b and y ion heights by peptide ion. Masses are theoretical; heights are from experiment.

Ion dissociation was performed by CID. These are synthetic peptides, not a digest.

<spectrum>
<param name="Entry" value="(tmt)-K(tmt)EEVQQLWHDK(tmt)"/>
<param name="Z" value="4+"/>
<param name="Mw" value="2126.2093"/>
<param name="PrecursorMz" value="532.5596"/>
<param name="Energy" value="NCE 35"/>
<mz_array>657.395 600.853 491.303 628.362 314.684 376.276 536.824 472.794 584.654 546.312 750.435 423.260 407.724 358.739 814.441 587.428 706.380 464.266 592.325 641.859</mz_array>
<intensity_array>100 57 24 23 20 16 15 12 11 9 9 7 6 5 5 3 2 1 1 1</intensity_array>
<annotation>"b7++" "b6++" "y2" "y3" "y3++" "y1" "b5++" "b4++" "b10+++" "b9+++" "b8++" "b3++" "y4++" "b2++" "y4" "b1" "y9++" "y5++" "y7++" "y8++"</annotation>
</spectrum>

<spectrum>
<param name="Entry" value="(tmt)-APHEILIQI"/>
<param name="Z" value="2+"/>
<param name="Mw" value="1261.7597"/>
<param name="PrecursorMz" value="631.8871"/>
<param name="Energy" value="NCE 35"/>
<mz_array>566.340 445.768 502.311 1003.614 389.226 890.530 777.446 260.160 599.413 373.245 332.684 664.362 486.329 535.319 301.207 962.567</mz_array>
<intensity_array>100 99 60 47 27 25 16 11 9 7 5 5 4 3 2 1</intensity_array>
<annotation>"b8++" "b6++" "b7++" "b7" "b5++" "b6" "b5" "y2" "y5" "y3" "b4++" "b4" "y4" "b3" "b1" "y8"</annotation>
</spectrum>

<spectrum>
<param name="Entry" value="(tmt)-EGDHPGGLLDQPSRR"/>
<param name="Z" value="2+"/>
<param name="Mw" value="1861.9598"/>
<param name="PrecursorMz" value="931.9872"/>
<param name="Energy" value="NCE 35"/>
<mz_array>531.261 1220.611 666.860 1332.713 643.363 752.884 1688.855 668.320 549.804 844.931 1195.654 871.474 879.416 1098.601 822.394 359.213 416.234 515.305 598.331 674.838 723.365 758.390 1105.584 1504.761 418.252 521.294 553.296 724.374 766.881 992.500 1348.669 331.220 492.783 765.373 1041.580</mz_array>
<intensity_array>100 91 89 71 53 26 14 11 9 8 8 7 7 6 5 4 3 3 3 3 3 3 3 3 2 2 2 2 2 2 2 1 1 1 1</intensity_array>
<annotation>"b3" "b10" "y12++" "y12" "y5" "y14++" "b14" "b4" "y10++" "b14++" "y11" "y7" "b7" "y10" "b6" "b1" "b2" "y4" "y11++" "b11++" "b12++" "y6" "b9" "y14" "y3" "y9++" "b9++" "y13++" "b13++" "b8" "b11" "y2" "y8++" "b5" "y9"</annotation>
</spectrum>

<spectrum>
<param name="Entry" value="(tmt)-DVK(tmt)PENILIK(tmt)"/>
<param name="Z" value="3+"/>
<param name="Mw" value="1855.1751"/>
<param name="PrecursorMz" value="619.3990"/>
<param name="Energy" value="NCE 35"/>
<mz_array>571.335 684.419 514.313 602.444 627.877 489.360 756.500 376.276 401.265 740.961 829.571 345.197 1055.666 715.528 444.266 801.523 706.966 449.792 301.726 528.337 958.613 1141.662 1480.914 415.289 1254.746</mz_array>
<intensity_array>100 78 67 59 47 43 43 37 34 32 22 20 20 18 10 7 6 4 3 3 2 2 2 1 1</intensity_array>
<annotation>"b6++" "b8++" "b5++" "y3" "b7++" "y2" "y9++" "y1" "b3++" "b9++" "y5" "b1" "y7" "y4" "b2" "b3" "y8++" "b4++" "y3++" "y7++" "y6" "b6" "b9" "y5++" "b7"</annotation>
</spectrum>

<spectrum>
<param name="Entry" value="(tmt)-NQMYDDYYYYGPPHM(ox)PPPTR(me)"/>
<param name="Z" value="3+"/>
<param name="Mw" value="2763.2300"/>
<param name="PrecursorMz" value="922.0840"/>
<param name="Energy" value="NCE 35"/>
<mz_array>581.341 1092.456 1018.938 996.429 1322.556 530.274 1159.493 881.402 884.911 1116.562 1705.704 1059.540 1485.619 1648.683 728.376 1279.625 558.785 942.425 962.488 640.316 721.848 1288.559 472.272 603.312 865.435 484.288 433.221 766.376 803.380 1442.688 481.747 1081.470 1140.982 344.213 387.235 999.938 1146.990 1189.508 1211.019 1605.752</mz_array>
<intensity_array>100 99 60 44 34 33 30 29 26 23 22 21 18 18 16 16 13 12 12 10 9 9 8 8 8 7 6 6 6 4 3 3 3 2 2 2 2 2 2 1</intensity_array>
<annotation>"y5" "b15++" "b14++" "b6" "b8" "y9++" "b7" "b5" "y14++" "y10" "b11" "y9" "b9" "b10" "y6" "y11" "y10++" "y15++" "y8" "y11++" "y12++" "b19++" "b2" "b3" "y7" "y4" "y7++" "b4" "y13++" "y12" "y8++" "y17++" "b16++" "b1" "y3" "y16++" "y18++" "b17++" "y19++" "y13"</annotation>
</spectrum>

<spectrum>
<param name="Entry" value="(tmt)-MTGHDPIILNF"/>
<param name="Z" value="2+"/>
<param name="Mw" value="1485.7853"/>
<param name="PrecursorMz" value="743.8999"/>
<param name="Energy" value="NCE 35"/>
<mz_array>661.360 547.797 604.339 491.255 771.366 716.434 1094.587 981.503 656.339 386.186 434.713 506.297 619.381 393.213 280.129 519.280 868.418 1207.671 563.798 831.461</mz_array>
<intensity_array>100 69 44 38 26 19 16 12 9 8 8 5 5 4 3 3 3 3 2 2</intensity_array>
<annotation>"b10++" "b8++" "b9++" "b7++" "b5" "y6" "b8" "b7" "b4" "b5++" "b6++" "y4" "y5" "y3" "y2" "b3" "b6" "b9" "y10++" "y7"</annotation>
</spectrum>

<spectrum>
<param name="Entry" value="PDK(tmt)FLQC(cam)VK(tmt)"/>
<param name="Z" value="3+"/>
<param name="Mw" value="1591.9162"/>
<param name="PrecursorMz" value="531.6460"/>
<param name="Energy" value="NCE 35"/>
<mz_array>635.375 376.276 763.433 475.344 479.782 415.752 285.676 717.413 570.345 359.210 830.497 559.797 512.297 609.331 690.926 382.220 748.439 213.087 438.762 876.517 958.556 318.191</mz_array>
<intensity_array>100 80 73 65 47 37 36 34 32 30 26 22 12 12 11 9 7 6 6 6 5 4</intensity_array>
<annotation>"y3" "y1" "y4" "y2" "b6++" "b5++" "b3++" "b4" "b3" "b4++" "b5" "b7++" "y6++" "b8++" "y7++" "y4++" "y8++" "b2" "y5++" "y5" "b6" "y3++"</annotation>
</spectrum>

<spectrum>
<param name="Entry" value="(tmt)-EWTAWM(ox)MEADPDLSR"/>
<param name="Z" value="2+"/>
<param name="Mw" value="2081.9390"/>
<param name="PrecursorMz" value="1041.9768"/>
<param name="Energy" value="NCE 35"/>
<mz_array>587.315 1496.639 375.235 903.456 717.377 1708.719 773.379 1366.577 646.340 1310.575 1724.741 359.213 545.292 902.421 1033.462 1180.497 1381.612 1437.614 702.342 1181.532 1538.661</mz_array>
<intensity_array>100 83 17 12 8 7 5 5 4 4 4 3 3 3 3 3 3 3 2 2 2</intensity_array>
<annotation>"y5" "b10" "y3" "b5" "b4" "b12" "y7" "y11" "b3" "b8" "y14" "b1" "b2" "y8" "y9" "y10" "b9" "y12" "y6" "b7" "y13"</annotation>
</spectrum>

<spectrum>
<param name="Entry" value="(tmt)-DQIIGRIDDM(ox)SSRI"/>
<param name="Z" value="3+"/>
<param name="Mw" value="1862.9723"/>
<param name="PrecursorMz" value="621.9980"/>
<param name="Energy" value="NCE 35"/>
<mz_array>628.346 570.832 609.302 586.340 345.197 724.329 760.398 456.777 699.424</mz_array>
<intensity_array>100 33 22 17 11 11 11 6 6</intensity_array>
<annotation>"b9++" "b8++" "y5" "b3" "b1" "y6" "y13++" "b6++" "b4"</annotation>
</spectrum>

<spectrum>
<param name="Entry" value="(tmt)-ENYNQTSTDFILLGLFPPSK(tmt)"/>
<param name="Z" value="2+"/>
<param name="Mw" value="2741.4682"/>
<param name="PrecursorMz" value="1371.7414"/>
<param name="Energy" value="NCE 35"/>
<mz_array>657.413 1282.575 1768.896 974.587 1542.727 804.482 1655.811 1939.001 1200.755 1087.671 1429.643 1460.908 560.361 878.421 1825.917 979.468 750.362 917.566 1066.500 1167.548 1313.839 463.308 1764.015 473.256 636.319 788.471 1575.935 1676.982 1865.062 933.035 997.064 1135.617</mz_array>
<intensity_array>100 34 25 24 23 22 20 17 14 12 12 11 10 9 9 7 4 4 4 4 4 3 3 2 2 2 2 2 2 1 1 1</intensity_array>
<annotation>"y4" "b9" "b13" "y7" "b11" "y5" "b12" "b15" "y9" "y8" "b10" "y11" "y3" "b5" "b14" "b6" "b4" "y6" "b7" "b8" "y10" "y2" "y14" "b2" "b3" "y12++" "y12" "y13" "y15" "y15++" "y16++" "y18++"</annotation>
</spectrum>